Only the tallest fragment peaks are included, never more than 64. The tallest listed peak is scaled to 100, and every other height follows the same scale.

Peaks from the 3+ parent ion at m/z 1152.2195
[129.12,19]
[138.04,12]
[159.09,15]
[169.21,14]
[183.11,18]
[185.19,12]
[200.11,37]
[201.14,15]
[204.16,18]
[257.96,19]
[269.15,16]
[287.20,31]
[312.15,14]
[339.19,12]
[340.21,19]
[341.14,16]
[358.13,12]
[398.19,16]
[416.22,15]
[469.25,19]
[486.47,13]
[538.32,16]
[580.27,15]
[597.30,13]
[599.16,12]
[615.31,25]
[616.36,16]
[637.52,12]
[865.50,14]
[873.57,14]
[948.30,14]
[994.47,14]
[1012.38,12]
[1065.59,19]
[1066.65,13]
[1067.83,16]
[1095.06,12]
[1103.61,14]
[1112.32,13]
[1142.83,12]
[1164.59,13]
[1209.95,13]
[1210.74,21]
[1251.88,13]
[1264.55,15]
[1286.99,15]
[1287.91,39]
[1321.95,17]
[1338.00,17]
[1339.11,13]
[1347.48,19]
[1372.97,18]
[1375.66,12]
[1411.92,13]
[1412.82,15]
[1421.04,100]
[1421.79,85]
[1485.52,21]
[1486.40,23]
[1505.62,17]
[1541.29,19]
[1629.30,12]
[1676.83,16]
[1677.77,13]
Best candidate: AQSAQEPAVAQAVVEEAVATEAEEEEEGAKQAGK
Certainty: probable
Molecular formula: C143H232N40O59 | Monoisotopic mass: 3453.6383 Da | Precursor error: -0.5 ppm | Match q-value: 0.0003 | Protein match: IQ motif and SEC7 domain-containing protein 3 (Iqsec3, Q3TES0) | Organism: Mus musculus | Precursor neutral mass: 3453.637 Da | Stretches of unproven order: A1-Q2, P7-A10, Q11-V18, A19-E21, A22-A32, G33-K34
Ion assignments:
129.12  y1-18
183.11  b2-17
200.11  b2
204.16  y2
269.15  b3-18
287.20  b3
340.21  b4-18
358.13  b4
469.25  b5-17
597.30  b6-18
615.31  b6
865.50  b9-17
1251.88  y24^2+
1375.66  y13
1411.92  y28-18^2+
1421.04  y28^2+
1485.52  y29^2+
1676.83  y16
1677.77  y16 isotope

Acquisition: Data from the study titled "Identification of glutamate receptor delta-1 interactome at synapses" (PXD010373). The sample derives from Mus musculus. Sample details: strain: Swiss; material: brain synaptic membrane fraction; time: postnatal day 15; extract: immunoprecipitation, on-bead tryptic digest. Digestion: trypsin. Fragmentation: HCD; instrument: Orbitrap Fusion Lumos. Fragment masses are of low resolution, good to about 0.5 m/z.